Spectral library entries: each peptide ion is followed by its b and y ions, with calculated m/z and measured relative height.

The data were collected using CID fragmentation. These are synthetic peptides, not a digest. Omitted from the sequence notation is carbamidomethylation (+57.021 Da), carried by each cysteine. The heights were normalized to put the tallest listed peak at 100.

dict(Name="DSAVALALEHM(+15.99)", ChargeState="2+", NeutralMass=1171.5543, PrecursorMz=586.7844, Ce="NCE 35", masses=[166.053, 203.066, 274.103, 303.112, 308.642, 365.184, 373.172, 400.702, 432.155, 444.209, 450.236, 485.755, 504.261, 529.271, 545.239, 557.293, 616.276, 628.330, 729.360, 741.414, 800.397, 870.457, 899.466, 970.503, 1007.516], heights=[3, 4, 16, 23, 3, 9, 35, 1, 43, 30, 4, 13, 30, 9, 86, 51, 74, 68, 62, 52, 100, 29, 19, 6, 57], annotation=["y1", "b2", "b3", "y2", "y5^2", "y6^2", "b4", "y7^2", "y3", "b5", "y8^2", "y9^2", "b10^2", "y10^2", "y4", "b6", "y5", "b7", "y6", "b8", "y7", "b9", "y8", "y9", "b10"])

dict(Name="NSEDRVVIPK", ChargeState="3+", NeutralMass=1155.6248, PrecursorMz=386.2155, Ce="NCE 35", masses=[202.082, 228.663, 244.166, 351.164, 356.247, 357.250, 413.761, 456.318, 457.241, 478.282, 521.798], heights=[12, 3, 5, 11, 5, 17, 27, 12, 5, 100, 58], annotation=["b2", "y4^2", "y2", "b6^2", "y6^2", "y3", "y7^2", "y4", "b8^2", "y8^2", "y9^2"])

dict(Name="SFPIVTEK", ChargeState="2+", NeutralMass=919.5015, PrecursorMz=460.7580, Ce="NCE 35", masses=[235.108, 343.708, 377.203, 476.271, 589.356, 686.408], heights=[31, 100, 1, 2, 2, 82], annotation=["b2", "y6^2", "y3", "y4", "y5", "y6"])

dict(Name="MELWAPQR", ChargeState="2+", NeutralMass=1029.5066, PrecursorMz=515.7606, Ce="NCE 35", masses=[175.119, 261.090, 303.178, 374.174, 385.719, 400.230, 450.240, 471.267, 560.254, 631.291, 657.347, 728.344, 770.431, 856.402, 899.473], heights=[3, 63, 2, 51, 27, 73, 3, 88, 37, 37, 100, 3, 95, 4, 9], annotation=["y1", "b2", "y2", "b3", "y6^2", "y3", "y7^2", "y4", "b4", "b5", "y5", "b6", "y6", "b7", "y7"])

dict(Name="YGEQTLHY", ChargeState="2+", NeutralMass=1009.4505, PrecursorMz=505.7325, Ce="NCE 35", masses=[182.081, 221.092, 319.140, 331.169, 350.135, 395.690, 415.196, 424.201, 432.224, 478.193, 533.272, 579.241, 661.330, 692.325, 790.373, 829.384, 847.394], heights=[54, 64, 49, 14, 49, 8, 80, 27, 39, 54, 94, 9, 78, 14, 71, 66, 100], annotation=["y1", "b2", "y2", "y5^2", "b3", "y6^2", "b7^2", "y7^2", "y3", "b4", "y4", "b5", "y5", "b6", "y6", "b7", "y7"])

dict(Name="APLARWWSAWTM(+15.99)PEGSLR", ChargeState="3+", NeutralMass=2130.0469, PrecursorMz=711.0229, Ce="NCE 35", masses=[282.181, 288.203, 329.680, 353.218, 375.235, 403.197, 432.257, 441.243, 453.721, 484.759, 509.319, 520.277, 546.761, 561.299, 582.279, 613.317, 625.795, 658.352, 663.841, 695.399, 718.835, 737.358, 805.387, 811.875, 850.406, 878.917, 881.478, 889.925, 906.435, 922.433, 925.444, 968.510, 978.975, 981.986, 1030.512, 1039.547, 1092.514, 1163.551, 1225.626, 1250.583, 1326.674, 1473.710], heights=[1, 2, 12, 2, 2, 7, 8, 3, 13, 2, 3, 8, 20, 4, 5, 23, 6, 100, 11, 6, 2, 39, 23, 3, 4, 2, 10, 5, 22, 1, 5, 7, 4, 10, 1, 16, 7, 1, 8, 3, 3, 4], annotation=["b3", "y2", "y6^2", "b4", "y3", "y7^2", "y4", "b7^2", "y8^2", "b8^2", "b5", "b9^2", "y9^2", "y5", "y10^2", "b10^2", "y11^2", "y6", "b11^2", "b6", "y12^2", "b12^2", "y7", "y13^2", "b14^2", "b15^2", "b7", "y14^2", "y8", "b16^2", "y15^2", "b8", "b17^2", "y16^2", "y17^2", "b9", "y9", "y10", "b10", "y11", "b11", "b12"])

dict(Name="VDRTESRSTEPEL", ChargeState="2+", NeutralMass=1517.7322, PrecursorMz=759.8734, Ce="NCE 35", masses=[358.197, 371.204, 422.717, 466.233, 472.251, 516.757, 574.775, 581.278, 601.294, 629.805, 652.826, 675.320, 688.326, 694.326, 710.339, 831.421, 844.427, 918.453, 1047.495, 1148.543], heights=[10, 3, 2, 2, 1, 3, 2, 57, 16, 4, 100, 1, 3, 28, 3, 1, 3, 20, 2, 6], annotation=["y3", "b3", "b7^2", "b8^2", "b4", "b9^2", "y10^2", "b10^2", "b5", "b11^2", "y11^2", "y6", "b6", "b12^2", "y12^2", "y7", "b7", "y8", "y9", "y10"])

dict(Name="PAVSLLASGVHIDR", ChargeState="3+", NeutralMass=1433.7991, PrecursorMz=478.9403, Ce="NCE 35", masses=[169.097, 175.119, 268.166, 270.648, 290.146, 320.182, 348.693, 355.198, 392.209, 403.230, 427.728, 468.282, 484.270, 516.795, 540.289, 573.338, 581.366, 584.328, 630.851, 633.862, 639.357, 652.403, 669.380, 696.379, 783.411, 854.448, 967.532], heights=[12, 4, 5, 4, 3, 2, 4, 2, 9, 6, 13, 8, 3, 5, 16, 2, 7, 39, 3, 100, 6, 5, 23, 6, 6, 6, 2], annotation=["b2", "y1", "b3", "y4^2", "y2", "y5^2", "y6^2", "b4", "y7^2", "y3", "y8^2", "b5", "y9^2", "b11^2", "y4", "b12^2", "b6", "y11^2", "b13^2", "y12^2", "y5", "b7", "y13^2", "y6", "y7", "y8", "y9"])

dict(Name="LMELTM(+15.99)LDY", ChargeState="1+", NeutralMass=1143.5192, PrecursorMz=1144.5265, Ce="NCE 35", masses=[374.174, 487.258, 557.228, 588.306, 658.275, 735.342, 771.359, 848.426, 900.402, 963.453], heights=[4, 4, 8, 10, 14, 35, 9, 60, 12, 100], annotation=["b3", "b4", "y4", "b5", "y5", "b6", "y6", "b7", "y7", "b8"])

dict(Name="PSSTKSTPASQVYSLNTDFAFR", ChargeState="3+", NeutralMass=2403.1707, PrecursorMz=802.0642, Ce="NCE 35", masses=[272.124, 322.187, 373.172, 393.224, 429.222, 435.709, 472.738, 492.251, 501.267, 536.767, 540.293, 586.301, 588.299, 617.299, 655.320, 666.833, 667.833, 689.346, 711.349, 730.862, 756.367, 767.891, 774.378, 786.399, 809.897, 824.912, 857.436, 858.423, 870.410, 875.436, 908.947, 932.950, 944.468, 952.463, 983.495, 1006.484, 1016.510, 1042.003, 1067.034, 1070.526, 1072.527, 1110.550, 1115.537, 1154.066, 1171.595, 1233.590, 1332.658, 1334.659, 1421.691, 1534.775], heights=[1, 9, 3, 10, 1, 2, 3, 4, 10, 32, 19, 56, 8, 19, 29, 6, 40, 28, 16, 6, 36, 43, 13, 4, 1, 28, 12, 25, 100, 11, 3, 32, 10, 5, 40, 15, 11, 7, 1, 74, 32, 6, 17, 2, 24, 75, 9, 6, 2, 1], annotation=["b3", "y2", "b4", "y3", "b9^2", "y7^2", "b10^2", "y8^2", "b5", "b11^2", "y4", "b12^2", "b6", "y10^2", "y5", "y11^2", "b13^2", "b7", "b14^2", "y12^2", "y6", "b15^2", "y13^2", "b8", "y14^2", "b16^2", "b9", "y15^2", "y7", "b17^2", "y16^2", "b18^2", "b10", "y17^2", "y8", "b19^2", "y18^2", "b20^2", "y19^2", "y9", "b11", "y20^2", "b21^2", "y21^2", "b12", "y10", "y11", "b13", "b14", "b15"])

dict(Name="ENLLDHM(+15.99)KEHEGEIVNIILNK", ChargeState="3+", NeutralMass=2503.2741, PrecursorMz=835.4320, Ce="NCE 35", masses=[244.093, 261.156, 300.708, 357.177, 374.240, 407.263, 470.261, 487.324, 528.327, 563.763, 585.288, 600.408, 621.359, 632.293, 689.888, 696.814, 714.451, 722.347, 725.325, 754.409, 789.846, 813.519, 818.457, 846.388, 869.382, 891.975, 895.923, 926.603, 952.944, 960.504, 997.477, 1009.486, 1018.018, 1055.646, 1066.028, 1074.560, 1112.667, 1122.570, 1126.520, 1131.102, 1179.592, 1241.710, 1378.769], heights=[3, 12, 3, 16, 25, 6, 6, 22, 3, 6, 12, 19, 6, 22, 22, 25, 31, 22, 12, 28, 25, 62, 100, 9, 6, 25, 16, 34, 22, 88, 6, 56, 53, 16, 72, 28, 72, 66, 9, 6, 38, 28, 6], annotation=["b2", "y2", "y5^2", "b3", "y3", "y7^2", "b4", "y4", "y9^2", "b9^2", "b5", "y5", "y11^2", "b10^2", "y12^2", "b11^2", "y6", "b6", "b12^2", "y13^2", "b13^2", "y7", "y14^2", "b14^2", "b7", "y15^2", "b15^2", "y8", "b16^2", "y16^2", "b8", "b17^2", "y17^2", "y9", "b18^2", "y18^2", "y10", "b19^2", "b9", "y19^2", "b20^2", "y11", "y12"])

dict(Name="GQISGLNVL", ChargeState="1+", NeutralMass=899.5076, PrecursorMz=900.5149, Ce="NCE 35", masses=[443.225, 515.319, 556.309, 602.351, 670.352, 715.435, 769.420], heights=[2, 2, 12, 12, 12, 9, 100], annotation=["b5", "y5", "b6", "y6", "b7", "y7", "b8"])